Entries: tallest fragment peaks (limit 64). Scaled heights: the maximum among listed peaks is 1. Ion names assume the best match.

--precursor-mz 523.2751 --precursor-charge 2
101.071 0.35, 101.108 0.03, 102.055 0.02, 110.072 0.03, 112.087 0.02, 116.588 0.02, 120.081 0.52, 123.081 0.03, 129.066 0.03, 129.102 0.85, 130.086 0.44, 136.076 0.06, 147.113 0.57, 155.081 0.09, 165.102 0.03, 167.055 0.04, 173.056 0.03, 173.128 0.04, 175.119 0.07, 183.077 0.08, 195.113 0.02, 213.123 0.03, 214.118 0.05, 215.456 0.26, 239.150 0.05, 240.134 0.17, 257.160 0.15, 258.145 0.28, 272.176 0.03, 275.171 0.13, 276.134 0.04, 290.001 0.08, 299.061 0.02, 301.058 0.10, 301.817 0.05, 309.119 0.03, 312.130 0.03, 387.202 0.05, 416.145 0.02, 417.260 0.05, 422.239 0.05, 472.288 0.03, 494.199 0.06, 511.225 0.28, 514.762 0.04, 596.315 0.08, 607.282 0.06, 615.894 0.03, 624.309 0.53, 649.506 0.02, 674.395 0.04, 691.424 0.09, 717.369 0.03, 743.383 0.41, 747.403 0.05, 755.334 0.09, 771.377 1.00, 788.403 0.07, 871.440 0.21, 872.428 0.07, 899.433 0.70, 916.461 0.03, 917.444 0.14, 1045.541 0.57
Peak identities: 101.071: imm. Q, 101.108: imm. K, 112.087: imm. R-NH3, 120.081: imm. F, 129.066: internal-AG, 129.102: y1-H2O, 130.086: y1-NH3, 147.113: y1, 155.081: a2, 173.056: internal-GD, 183.077: b2, 257.160: y2-H2O, 258.145: y2-NH3, 275.171: y2, 276.134: internal-FQ, 417.260: internal-RLF, 422.239: y3, 494.199: b5-NH3, 511.225: b5, 514.762: prec-NH3++, 596.315: a6, 607.282: b6-NH3, 624.309: b6, 674.395: y5-NH3, 691.424: y5, 743.383: a7, 771.377: b7, 871.440: a8, 899.433: b8, 1045.541: prec
Top candidate: (pyro)-QAGDRLFQK
How sure: 99%
Modifications: cyclisation to pyroglutamate on the N-terminus
Molecular formula: C46H72N14O14
Theoretical neutral mass: 1044.5352 Da
Intensity explained: 80%
Backbone bonds with an ion: 6 of 8
Observed mass: 1044.536 Da
Order not shown by the fragments: Q1-A2, G3-D4

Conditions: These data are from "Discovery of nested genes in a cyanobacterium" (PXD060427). Sample species: Synechocystis sp. PCC 6803. Sample details: strain: PCC 6803 wild type; material: cells; genotype: wild type carrying rhamnose-inducible FLAG-tagged protein plasmid; medium: CD medium, high-density cultivation; time: 24 h after rhamnose induction; extract: anti-FLAG co-immunoprecipitation eluate. Proteins were proteolysed with trypsin. Analysis was carried out on Q Exactive HF. Fragment peaks have been charge-reduced to 1+ wherever their charge could be determined.